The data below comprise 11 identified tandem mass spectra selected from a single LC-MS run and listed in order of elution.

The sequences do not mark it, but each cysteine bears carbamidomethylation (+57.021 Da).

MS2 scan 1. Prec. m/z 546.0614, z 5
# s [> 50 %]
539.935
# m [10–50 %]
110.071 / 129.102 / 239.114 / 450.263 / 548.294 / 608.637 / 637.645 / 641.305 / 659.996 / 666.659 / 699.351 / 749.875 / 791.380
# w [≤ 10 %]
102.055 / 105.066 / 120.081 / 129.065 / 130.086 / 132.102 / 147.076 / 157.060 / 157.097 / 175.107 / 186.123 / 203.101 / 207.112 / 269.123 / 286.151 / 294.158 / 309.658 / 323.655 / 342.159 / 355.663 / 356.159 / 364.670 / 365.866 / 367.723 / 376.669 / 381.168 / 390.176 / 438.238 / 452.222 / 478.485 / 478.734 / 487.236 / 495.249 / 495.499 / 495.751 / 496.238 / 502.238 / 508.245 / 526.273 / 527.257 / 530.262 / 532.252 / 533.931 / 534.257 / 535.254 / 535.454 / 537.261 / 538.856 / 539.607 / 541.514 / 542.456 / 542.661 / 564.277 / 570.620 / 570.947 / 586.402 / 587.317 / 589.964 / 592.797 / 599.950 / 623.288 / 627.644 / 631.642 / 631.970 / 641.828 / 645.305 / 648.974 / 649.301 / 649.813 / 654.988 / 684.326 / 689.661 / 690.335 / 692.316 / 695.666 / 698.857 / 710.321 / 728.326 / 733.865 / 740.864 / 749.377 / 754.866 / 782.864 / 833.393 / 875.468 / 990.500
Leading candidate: ERPSGNSSSGGKN(+0.98)GQGEPARVRCSHL via the M+1 peak
How sure: 90%
Formula: C107H177N41O41S; Taxon: Homo sapiens
Explained peaks: 102.055 (a1) | 110.071 (imm(H)) | 132.102 (y1) | 269.123 (b2-NH3) | 286.151 (b2) | 355.663 (b7-H2O 2+) | 356.159 (b7-NH3 2+) | 364.670 (b7 2+) | 365.866 (y9 3+) | 452.222 (b4-H2O) | 527.257 (b5) | 542.456 (p-NH3 5+) | 542.661 (p-NH3 5+ 13C) | 548.294 (y9 2+) | 570.620 (y15 3+) | 608.637 (y17 3+) | 623.288 (b6-H2O) | 637.645 (y18 3+) | 641.305 (b6) | 666.659 (y19 3+) | 695.666 (y20 3+) | 710.321 (b7-H2O) | 728.326 (b7) | 733.865 (y13 2+) | 782.864 (y14-NH3 2+) | 791.380 (y14 2+)

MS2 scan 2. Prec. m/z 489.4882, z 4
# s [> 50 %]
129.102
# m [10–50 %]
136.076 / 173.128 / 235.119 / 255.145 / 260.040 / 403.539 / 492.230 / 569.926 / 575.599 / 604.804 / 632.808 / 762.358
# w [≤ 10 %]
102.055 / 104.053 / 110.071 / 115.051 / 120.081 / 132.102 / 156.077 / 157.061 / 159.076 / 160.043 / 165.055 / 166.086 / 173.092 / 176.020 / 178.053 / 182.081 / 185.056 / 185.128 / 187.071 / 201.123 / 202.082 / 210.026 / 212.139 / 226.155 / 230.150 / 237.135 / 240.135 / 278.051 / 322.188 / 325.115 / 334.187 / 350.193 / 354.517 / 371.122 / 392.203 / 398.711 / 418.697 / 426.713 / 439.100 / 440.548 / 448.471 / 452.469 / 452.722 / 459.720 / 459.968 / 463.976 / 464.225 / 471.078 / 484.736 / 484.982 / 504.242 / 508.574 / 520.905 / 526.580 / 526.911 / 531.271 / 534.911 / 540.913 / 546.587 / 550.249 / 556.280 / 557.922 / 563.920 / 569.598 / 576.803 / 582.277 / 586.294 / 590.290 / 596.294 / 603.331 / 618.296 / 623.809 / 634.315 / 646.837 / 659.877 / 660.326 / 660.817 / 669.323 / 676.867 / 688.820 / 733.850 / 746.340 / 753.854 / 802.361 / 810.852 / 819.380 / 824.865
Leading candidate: TKSNGEEPKMGGRMERF via the M+1 peak
How sure: 99%
Formula: C80H132N26O27S2; Taxon: Homo sapiens
Explained peaks: 102.055 (imm(E)) | 104.053 (imm(M)) | 120.081 (imm(F)) | 166.086 (y1) | 212.139 (b2-H2O) | 230.150 (b2) | 322.188 (y2) | 403.539 (y10 3+) | 426.713 (y7 2+) | 463.976 (y16 4+) | 464.225 (y16 4+ 13C) | 484.736 (p-H2O 4+) | 484.982 (p-NH3 4+) | 492.230 (y8 2+) | 508.574 (y13 3+) | 546.587 (y14 3+) | 556.280 (y9 2+) | 575.599 (y15 3+) | 582.277 (y4) | 596.294 (y10-NH3 2+) | 604.804 (y10 2+) | 618.296 (y16 3+) | 660.326 (y11-H2O 2+) | 660.817 (y11-NH3 2+) | 669.323 (y11 2+) | 733.850 (y12 2+) | 746.340 (b7) | 753.854 (y13-NH3 2+) | 762.358 (y13 2+) | 819.380 (y14 2+)

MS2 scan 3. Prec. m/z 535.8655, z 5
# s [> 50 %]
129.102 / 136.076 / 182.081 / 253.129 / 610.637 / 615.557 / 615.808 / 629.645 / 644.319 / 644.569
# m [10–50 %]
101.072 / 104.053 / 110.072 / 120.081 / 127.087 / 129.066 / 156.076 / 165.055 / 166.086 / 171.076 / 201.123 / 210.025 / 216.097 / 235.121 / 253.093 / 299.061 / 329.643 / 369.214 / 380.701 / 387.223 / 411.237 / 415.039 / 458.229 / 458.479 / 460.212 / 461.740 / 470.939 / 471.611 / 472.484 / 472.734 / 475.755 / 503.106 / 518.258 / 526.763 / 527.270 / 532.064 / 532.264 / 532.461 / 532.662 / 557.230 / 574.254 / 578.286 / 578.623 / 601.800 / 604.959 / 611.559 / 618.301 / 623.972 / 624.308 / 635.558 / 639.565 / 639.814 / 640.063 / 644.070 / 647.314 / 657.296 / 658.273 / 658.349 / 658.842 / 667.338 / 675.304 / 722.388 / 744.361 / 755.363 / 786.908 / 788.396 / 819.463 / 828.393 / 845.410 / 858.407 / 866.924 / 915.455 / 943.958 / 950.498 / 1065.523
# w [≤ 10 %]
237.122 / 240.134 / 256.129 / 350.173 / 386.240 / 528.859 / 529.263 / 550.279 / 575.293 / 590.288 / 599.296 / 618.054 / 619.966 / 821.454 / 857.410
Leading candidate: TNTRSDLGPCEKIHDENLRKQY via the M+1 peak
How sure: 99%
Formula: C111H180N36O39S; Taxon: Homo sapiens
Explained peaks: 101.072 (imm(Q)) | 110.072 (imm(H)) | 136.076 (imm(Y)) | 182.081 (y1) | 216.097 (b2) | 329.643 (b6-NH3 2+) | 411.237 (y6 2+) | 460.212 (int. TRSD) | 475.755 (y7 2+) | 532.064 (p-H2O 5+) | 532.264 (p-NH3 5+) | 532.461 (p-NH3 5+ 13C) | 532.662 (p-NH3 5+ 13C2) | 578.286 (y13 3+) | 578.623 (y13 3+ 13C) | 601.800 (y9 2+) | 610.637 (y14 3+) | 629.645 (y15 3+) | 647.314 (a6) | 657.296 (b6-H2O) | 658.273 (b6-NH3) | 667.338 (y16 3+) | 675.304 (b6) | 722.388 (y11 2+) | 786.908 (y12 2+) | 788.396 (b7) | 821.454 (y6) | 828.393 (b8-NH3) | 845.410 (b8) | 866.924 (y13 2+) | 915.455 (y14 2+) | 943.958 (y15 2+) | 950.498 (y7) | 1065.523 (y8)

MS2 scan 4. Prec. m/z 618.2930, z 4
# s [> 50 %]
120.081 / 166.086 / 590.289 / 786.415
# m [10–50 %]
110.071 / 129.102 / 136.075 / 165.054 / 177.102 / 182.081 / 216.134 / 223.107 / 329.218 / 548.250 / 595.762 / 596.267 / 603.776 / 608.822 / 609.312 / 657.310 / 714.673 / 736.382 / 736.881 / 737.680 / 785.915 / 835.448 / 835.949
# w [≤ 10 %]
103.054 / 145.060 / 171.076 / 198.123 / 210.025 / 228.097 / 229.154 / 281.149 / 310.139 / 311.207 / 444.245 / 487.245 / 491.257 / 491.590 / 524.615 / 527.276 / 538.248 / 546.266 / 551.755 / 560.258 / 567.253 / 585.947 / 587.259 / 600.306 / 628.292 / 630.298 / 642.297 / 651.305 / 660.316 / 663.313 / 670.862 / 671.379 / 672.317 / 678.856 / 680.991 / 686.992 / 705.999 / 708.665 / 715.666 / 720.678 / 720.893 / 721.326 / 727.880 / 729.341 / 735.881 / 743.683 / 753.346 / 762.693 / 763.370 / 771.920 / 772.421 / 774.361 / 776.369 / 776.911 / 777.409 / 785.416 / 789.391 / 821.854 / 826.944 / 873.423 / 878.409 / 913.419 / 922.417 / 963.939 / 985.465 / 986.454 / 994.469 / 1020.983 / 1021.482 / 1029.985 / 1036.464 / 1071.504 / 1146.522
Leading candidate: SKIDSEGGVSAN(+0.98)HTSRATSTATSGF via the M+1 peak
How sure: 90%
Formula: C100H161N31O42; Taxon: Homo sapiens
Explained peaks: 110.071 (imm(H)) | 120.081 (imm(F)) | 166.086 (y1) | 198.123 (b2-H2O) | 216.134 (b2) | 223.107 (y2) | 310.139 (y3) | 311.207 (b3-H2O) | 329.218 (b3) | 444.245 (b4) | 642.297 (b13 2+) | 660.316 (b6) | 663.313 (b20 3+) | 686.992 (b21 3+) | 720.678 (b22 3+) | 753.346 (y8-H2O) | 774.361 (b8) | 873.423 (b9) | 985.465 (b20-H2O 2+) | 994.469 (b20 2+) | 1020.983 (b21-H2O 2+) | 1021.482 (b21-H2O 2+ 13C) | 1029.985 (b21 2+) | 1071.504 (b22-H2O 2+) | 1146.522 (b12)

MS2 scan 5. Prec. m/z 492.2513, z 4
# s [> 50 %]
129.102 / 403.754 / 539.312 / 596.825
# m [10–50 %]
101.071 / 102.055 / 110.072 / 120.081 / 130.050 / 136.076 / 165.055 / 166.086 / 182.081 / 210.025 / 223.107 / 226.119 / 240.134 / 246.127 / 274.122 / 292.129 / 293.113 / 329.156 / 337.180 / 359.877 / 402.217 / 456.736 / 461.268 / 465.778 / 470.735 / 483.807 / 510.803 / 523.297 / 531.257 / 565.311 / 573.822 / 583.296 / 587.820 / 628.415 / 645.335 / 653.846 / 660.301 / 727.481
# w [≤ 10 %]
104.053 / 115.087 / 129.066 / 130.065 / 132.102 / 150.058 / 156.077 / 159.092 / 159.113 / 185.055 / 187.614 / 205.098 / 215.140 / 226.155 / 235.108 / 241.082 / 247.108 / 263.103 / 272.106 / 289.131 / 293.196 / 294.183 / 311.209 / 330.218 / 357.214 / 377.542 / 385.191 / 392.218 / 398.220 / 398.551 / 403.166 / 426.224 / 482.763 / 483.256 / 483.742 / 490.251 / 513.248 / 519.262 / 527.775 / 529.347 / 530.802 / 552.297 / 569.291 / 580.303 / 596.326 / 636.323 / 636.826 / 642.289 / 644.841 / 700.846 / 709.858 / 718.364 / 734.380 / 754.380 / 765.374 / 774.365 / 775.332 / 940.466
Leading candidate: KCLEENN(+0.98)GVDKRVTRF
How sure: 95%
Formula: C82H136N26O28S; Taxon: Homo sapiens
Explained peaks: 102.055 (imm(E)) | 120.081 (imm(F)) | 166.086 (y1) | 272.106 (b2-NH3) | 289.131 (b2) | 359.877 (y9 3+) | 385.191 (b3-NH3) | 398.220 (y10 3+) | 398.551 (y10 3+ 13C) | 402.217 (b3) | 403.166 (int. CLE) | 403.754 (y6 2+) | 461.268 (y7 2+) | 510.803 (y8 2+) | 513.248 (b4-H2O) | 530.802 (y9-NH3 2+) | 531.257 (b4) | 539.312 (y9 2+) | 587.820 (y10-H2O 2+) | 596.825 (y10 2+) | 642.289 (b5-H2O) | 644.841 (y11-H2O 2+) | 645.335 (y11-NH3 2+) | 653.846 (y11 2+) | 660.301 (b5) | 709.858 (y12-NH3 2+) | 718.364 (y12 2+)

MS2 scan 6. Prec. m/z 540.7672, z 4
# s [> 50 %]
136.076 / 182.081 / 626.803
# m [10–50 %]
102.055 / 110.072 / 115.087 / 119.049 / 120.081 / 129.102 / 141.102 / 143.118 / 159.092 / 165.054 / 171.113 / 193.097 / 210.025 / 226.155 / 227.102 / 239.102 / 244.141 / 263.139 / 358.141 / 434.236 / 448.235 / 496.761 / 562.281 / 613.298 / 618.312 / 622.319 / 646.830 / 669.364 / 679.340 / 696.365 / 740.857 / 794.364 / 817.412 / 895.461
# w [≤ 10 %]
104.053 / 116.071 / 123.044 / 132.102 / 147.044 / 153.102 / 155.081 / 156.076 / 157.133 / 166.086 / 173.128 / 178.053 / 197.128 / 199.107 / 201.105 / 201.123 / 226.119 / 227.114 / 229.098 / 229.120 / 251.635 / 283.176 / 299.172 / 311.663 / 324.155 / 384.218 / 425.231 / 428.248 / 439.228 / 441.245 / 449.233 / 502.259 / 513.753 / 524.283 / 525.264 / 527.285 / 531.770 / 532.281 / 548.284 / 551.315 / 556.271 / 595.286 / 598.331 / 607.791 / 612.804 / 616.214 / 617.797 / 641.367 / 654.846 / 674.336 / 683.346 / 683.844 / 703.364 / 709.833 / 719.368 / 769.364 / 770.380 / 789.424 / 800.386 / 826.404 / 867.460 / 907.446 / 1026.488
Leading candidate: SRPKEAPEPMELDGPKGTGY via the M+1 peak
How sure: 99%
Formula: C93H147N25O32S; Taxon: Homo sapiens
Explained peaks: 102.055 (imm(E)) | 104.053 (imm(M)) | 136.076 (imm(Y)) | 155.081 (int. GP) | 182.081 (y1) | 199.107 (int. PE-CO) | 201.105 (int. PM-CO) | 201.123 (int. LD-CO) | 226.155 (int. PK) | 227.102 (int. PE) | 227.114 (b2-NH3) | 229.098 (int. PM) | 229.120 (int. LD) | 239.102 (y2) | 244.141 (b2) | 263.139 (y5 2+) | 283.176 (int. GPK) | 311.663 (y6 2+) | 324.155 (int. PEP) | 358.141 (int. EPM) | 439.228 (b8-H2O 2+) | 441.245 (int. PKGTG) | 448.235 (b8 2+) | 496.761 (b9 2+) | 525.264 (y5) | 562.281 (b10 2+) | 598.331 (b5) | 617.797 (b11-H2O 2+) | 622.319 (y6) | 626.803 (b11 2+) | 669.364 (b6) | 674.336 (b12-H2O 2+) | 679.340 (y7) | 683.346 (b12 2+) | 683.844 (b12 2+ 13C) | 740.857 (b13 2+) | 769.364 (b14 2+) | 794.364 (y8) | 895.461 (b8) | 907.446 (y9)

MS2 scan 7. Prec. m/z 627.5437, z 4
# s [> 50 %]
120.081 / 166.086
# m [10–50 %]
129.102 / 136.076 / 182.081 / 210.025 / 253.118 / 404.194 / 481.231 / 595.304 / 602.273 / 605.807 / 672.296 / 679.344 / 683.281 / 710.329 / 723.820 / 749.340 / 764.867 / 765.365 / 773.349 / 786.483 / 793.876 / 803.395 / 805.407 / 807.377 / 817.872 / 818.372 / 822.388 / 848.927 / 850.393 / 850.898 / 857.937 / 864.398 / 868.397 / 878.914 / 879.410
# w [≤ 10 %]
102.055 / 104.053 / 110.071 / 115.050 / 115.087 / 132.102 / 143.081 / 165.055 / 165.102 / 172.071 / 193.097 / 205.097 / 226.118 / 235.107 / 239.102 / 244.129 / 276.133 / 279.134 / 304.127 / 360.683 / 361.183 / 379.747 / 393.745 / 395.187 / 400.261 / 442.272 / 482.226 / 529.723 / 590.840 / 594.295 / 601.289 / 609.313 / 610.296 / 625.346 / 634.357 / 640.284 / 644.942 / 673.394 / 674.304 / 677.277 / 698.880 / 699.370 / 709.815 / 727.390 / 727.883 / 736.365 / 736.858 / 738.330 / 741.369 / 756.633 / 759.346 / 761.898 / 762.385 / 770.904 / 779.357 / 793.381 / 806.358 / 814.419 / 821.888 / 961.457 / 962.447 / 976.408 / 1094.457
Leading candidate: AADKDGNVTCEREVPGPDCRFL via the M+1 peak
How sure: 99%
Formula: C103H164N32O37S2; Taxon: Homo sapiens
Explained peaks: 102.055 (imm(E)) | 115.087 (a2) | 120.081 (imm(F)) | 132.102 (y1) | 143.081 (b2) | 395.187 (y6-H2O 2+) | 404.194 (y6 2+) | 481.231 (y8 2+) | 595.304 (y4) | 672.296 (b7) | 710.329 (y5) | 723.820 (b13 2+) | 773.349 (b14 2+) | 807.377 (y6) | 817.872 (y13 2+) | 818.372 (y13 2+ 13C) | 821.888 (b15 2+) | 822.388 (b15 2+ 13C) | 850.393 (b16 2+) | 850.898 (b16 2+ 13C) | 864.398 (y7) | 868.397 (y14 2+) | 961.457 (y8)

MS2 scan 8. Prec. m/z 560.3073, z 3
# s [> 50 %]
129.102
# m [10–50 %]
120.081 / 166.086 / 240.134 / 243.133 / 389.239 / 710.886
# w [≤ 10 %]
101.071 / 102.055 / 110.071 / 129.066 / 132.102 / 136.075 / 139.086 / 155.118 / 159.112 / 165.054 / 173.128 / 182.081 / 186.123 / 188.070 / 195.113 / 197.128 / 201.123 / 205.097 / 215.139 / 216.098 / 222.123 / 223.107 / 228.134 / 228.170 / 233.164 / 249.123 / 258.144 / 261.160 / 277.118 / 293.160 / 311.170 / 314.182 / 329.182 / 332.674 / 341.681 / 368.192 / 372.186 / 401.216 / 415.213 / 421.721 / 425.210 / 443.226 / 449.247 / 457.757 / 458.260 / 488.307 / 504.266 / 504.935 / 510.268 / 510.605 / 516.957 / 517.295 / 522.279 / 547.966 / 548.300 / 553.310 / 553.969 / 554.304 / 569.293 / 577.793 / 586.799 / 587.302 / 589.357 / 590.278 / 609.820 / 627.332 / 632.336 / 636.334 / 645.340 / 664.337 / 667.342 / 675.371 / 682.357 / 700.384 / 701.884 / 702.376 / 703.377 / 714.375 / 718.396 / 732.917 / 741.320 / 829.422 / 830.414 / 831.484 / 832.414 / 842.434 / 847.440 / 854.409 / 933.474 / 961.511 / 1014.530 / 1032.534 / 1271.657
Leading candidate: EKAGGKEFLETVKEL via the M+1 peak
How sure: 99%
Formula: C75H124N18O25; Taxon: Homo sapiens
Explained peaks: 101.071 (int. AG-CO) | 102.055 (a1) | 120.081 (imm(F)) | 129.066 (int. AG) | 132.102 (y1) | 173.128 (int. TV-CO) | 186.123 (int. GK) | 201.123 (int. TV) | 228.170 (int. VK) | 233.164 (int. FL-CO) | 240.134 (b2-H2O) | 243.133 (y2-H2O) | 249.123 (int. EF-CO) | 258.144 (b2) | 261.160 (int. FL) | 277.118 (int. EF) | 311.170 (b3-H2O) | 314.182 (int. KAGG) | 329.182 (b3) | 341.681 (b7-H2O 2+) | 368.192 (b4-H2O) | 372.186 (int. GGKE) | 389.239 (y3) | 415.213 (b8-H2O 2+) | 425.210 (b5-H2O) | 443.226 (b5) | 458.260 (int. ETVK) | 488.307 (y4) | 516.957 (y14 3+) | 517.295 (y14 3+ 13C) | 553.310 (b6-H2O) | 553.969 (p-H2O 3+) | 554.304 (y9 2+) | 586.799 (b11-H2O 2+) | 587.302 (b11-NH3 2+) | 589.357 (y5) | 636.334 (b12-H2O 2+) | 645.340 (b12 2+) | 675.371 (y12 2+) | 682.357 (b7-H2O) | 700.384 (y6-H2O) | 701.884 (y13-H2O 2+) | 702.376 (y13-NH3 2+) | 710.886 (y13 2+) | 718.396 (y6) | 829.422 (b8-H2O) | 830.414 (b8-NH3) | 831.484 (y7) | 847.440 (b8) | 961.511 (y8-NH3) | 1271.657 (b12-H2O)

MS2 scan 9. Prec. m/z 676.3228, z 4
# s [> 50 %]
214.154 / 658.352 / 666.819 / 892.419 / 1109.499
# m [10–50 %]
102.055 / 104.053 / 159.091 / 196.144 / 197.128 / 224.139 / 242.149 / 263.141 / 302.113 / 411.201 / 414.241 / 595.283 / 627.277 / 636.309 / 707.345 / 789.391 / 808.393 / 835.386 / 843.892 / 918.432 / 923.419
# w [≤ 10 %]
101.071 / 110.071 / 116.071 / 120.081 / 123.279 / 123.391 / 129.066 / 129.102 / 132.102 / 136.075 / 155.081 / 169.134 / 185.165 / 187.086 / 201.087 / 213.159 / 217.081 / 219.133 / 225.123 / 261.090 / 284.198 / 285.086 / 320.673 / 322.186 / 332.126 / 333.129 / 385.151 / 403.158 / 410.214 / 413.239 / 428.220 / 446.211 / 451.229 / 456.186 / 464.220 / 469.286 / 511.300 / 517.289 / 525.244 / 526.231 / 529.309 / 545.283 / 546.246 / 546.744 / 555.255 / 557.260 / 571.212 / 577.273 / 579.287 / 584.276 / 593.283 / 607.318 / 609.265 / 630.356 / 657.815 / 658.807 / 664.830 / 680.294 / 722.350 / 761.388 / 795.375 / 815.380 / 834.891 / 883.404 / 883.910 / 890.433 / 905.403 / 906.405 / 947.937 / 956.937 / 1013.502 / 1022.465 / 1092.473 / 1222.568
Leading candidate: RVATTEMEPGWDDLVRERNESNP via the M+1 peak
How sure: 90%
Formula: C112H177N35O41S; Taxon: Homo sapiens
Explained peaks: 102.055 (imm(E)) | 104.053 (imm(M)) | 116.071 (y1) | 120.081 (b2-NH3 2+) | 159.091 (imm(W)) | 320.673 (b6-H2O 2+) | 456.186 (int. PGWD) | 511.300 (b5-H2O) | 529.309 (b5) | 571.212 (int. PGWDD) | 595.283 (y15 3+) | 607.318 (y10 2+) | 630.356 (a6) | 658.352 (b6) | 664.830 (y11 2+) | 722.350 (y12 2+) | 789.391 (b7) | 815.380 (y13 2+) | 834.891 (y14-H2O 2+) | 835.386 (y14-NH3 2+) | 843.892 (y14 2+) | 883.910 (y15-NH3 2+) | 890.433 (a8) | 892.419 (y15 2+) | 918.432 (b8) | 947.937 (y16-H2O 2+) | 956.937 (y16 2+) | 1022.465 (y17 2+)

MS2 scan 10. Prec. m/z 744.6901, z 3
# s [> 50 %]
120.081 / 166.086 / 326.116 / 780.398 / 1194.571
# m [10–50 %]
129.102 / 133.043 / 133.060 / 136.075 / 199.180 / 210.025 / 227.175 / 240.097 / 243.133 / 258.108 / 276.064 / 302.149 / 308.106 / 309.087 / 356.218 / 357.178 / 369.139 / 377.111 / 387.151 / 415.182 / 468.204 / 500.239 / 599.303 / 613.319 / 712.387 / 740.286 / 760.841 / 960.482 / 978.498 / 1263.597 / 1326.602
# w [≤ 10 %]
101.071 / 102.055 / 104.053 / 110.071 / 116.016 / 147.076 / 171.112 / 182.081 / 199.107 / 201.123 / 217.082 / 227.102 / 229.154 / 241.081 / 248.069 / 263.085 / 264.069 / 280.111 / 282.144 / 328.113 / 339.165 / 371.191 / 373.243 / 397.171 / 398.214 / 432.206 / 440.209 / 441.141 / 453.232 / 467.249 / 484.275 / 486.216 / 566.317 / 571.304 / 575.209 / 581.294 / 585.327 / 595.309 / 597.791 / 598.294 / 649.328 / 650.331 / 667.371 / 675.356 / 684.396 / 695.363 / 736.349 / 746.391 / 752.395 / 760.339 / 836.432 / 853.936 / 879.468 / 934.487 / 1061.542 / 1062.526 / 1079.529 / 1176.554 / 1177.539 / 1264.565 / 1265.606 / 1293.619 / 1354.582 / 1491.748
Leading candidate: LLEQEVPGSRVGPEPTTDCF via the M+1 peak
How sure: 90%
Formula: C96H151N25O34S; Taxon: Homo sapiens
Explained peaks: 101.071 (imm(Q)) | 102.055 (imm(E)) | 120.081 (imm(F)) | 133.043 (imm(C(cam))) | 166.086 (y1) | 199.180 (a2) | 227.175 (b2) | 308.106 (y2-H2O) | 326.116 (y2) | 339.165 (int. QEV-H2O) | 356.218 (b3) | 357.178 (int. QEV) | 369.139 (int. EQE-H2O) | 371.191 (int. LEQ) | 377.111 (int. TDC) | 387.151 (int. EQE) | 398.214 (int. PGSR) | 415.182 (int. PTTD) | 441.141 (y3) | 467.249 (b4-NH3) | 484.275 (b4) | 486.216 (int. EQEV) | 575.209 (int. PTTDC) | 585.327 (a5) | 595.309 (b5-H2O) | 613.319 (b5) | 684.396 (a6) | 695.363 (b6-NH3) | 712.387 (b6) | 740.286 (y6) | 746.391 (b14 2+) | 760.339 (y14 2+) | 760.841 (y14 2+ 13C) | 836.432 (b16-H2O 2+)

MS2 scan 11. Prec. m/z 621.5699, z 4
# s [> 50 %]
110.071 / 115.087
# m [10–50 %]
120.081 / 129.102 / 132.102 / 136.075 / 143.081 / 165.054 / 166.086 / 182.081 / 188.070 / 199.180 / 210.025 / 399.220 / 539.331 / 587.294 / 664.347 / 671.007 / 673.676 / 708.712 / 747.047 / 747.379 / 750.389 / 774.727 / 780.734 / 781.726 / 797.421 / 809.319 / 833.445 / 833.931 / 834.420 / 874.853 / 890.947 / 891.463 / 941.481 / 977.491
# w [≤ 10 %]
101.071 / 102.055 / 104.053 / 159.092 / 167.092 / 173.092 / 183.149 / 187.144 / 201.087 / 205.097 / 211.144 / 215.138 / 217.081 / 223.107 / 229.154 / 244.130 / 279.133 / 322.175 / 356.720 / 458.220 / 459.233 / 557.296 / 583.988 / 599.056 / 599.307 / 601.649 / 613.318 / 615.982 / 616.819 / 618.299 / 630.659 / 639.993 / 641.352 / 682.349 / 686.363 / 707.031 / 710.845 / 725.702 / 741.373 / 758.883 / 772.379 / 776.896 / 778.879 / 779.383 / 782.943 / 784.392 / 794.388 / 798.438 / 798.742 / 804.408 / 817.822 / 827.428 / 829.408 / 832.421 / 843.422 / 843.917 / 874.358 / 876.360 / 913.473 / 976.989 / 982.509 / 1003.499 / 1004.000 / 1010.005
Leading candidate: AATDIARQVGEGCRTVPLAGHVGF via the M+1 peak
How sure: 98%
Formula: C106H172N34O33S; Taxon: Homo sapiens
Explained peaks: 101.071 (imm(Q)) | 102.055 (imm(E)) | 110.071 (imm(H)) | 115.087 (a2) | 120.081 (imm(F)) | 143.081 (b2) | 166.086 (y1) | 205.097 (y2-H2O) | 223.107 (y2) | 244.130 (b3) | 322.175 (y3) | 399.220 (y8 2+) | 459.233 (y4) | 587.294 (y6) | 616.819 (p-H2O 4+) | 671.007 (y19 3+) | 682.349 (b7-NH3) | 708.712 (y20 3+) | 741.373 (y14-H2O 2+) | 747.047 (y21 3+) | 747.379 (y21 3+ 13C) | 750.389 (y14 2+) | 778.879 (y15 2+) | 779.383 (y15 2+ 13C) | 780.734 (y22 3+) | 797.421 (y8) | 804.408 (y23 3+) | 827.428 (b8) | 834.420 (b16-H2O 2+) | 843.422 (b16 2+) | 843.917 (b16 2+ 13C) | 1003.499 (b20-H2O 2+) | 1004.000 (b20-NH3 2+)

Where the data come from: The material is from Homo sapiens. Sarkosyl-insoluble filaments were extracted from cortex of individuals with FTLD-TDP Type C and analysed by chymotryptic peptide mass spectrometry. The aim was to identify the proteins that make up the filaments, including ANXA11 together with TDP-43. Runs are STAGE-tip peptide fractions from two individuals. The sample: material: prefrontal cortex, sarkosyl-insoluble filament extract; clinical group: FTLD-TDP type C; extract: sarkosyl-insoluble, chymotrypsin digest; fraction: 2. Protein digestion was performed with chymotrypsin. Setup: Q Exactive Plus, HCD.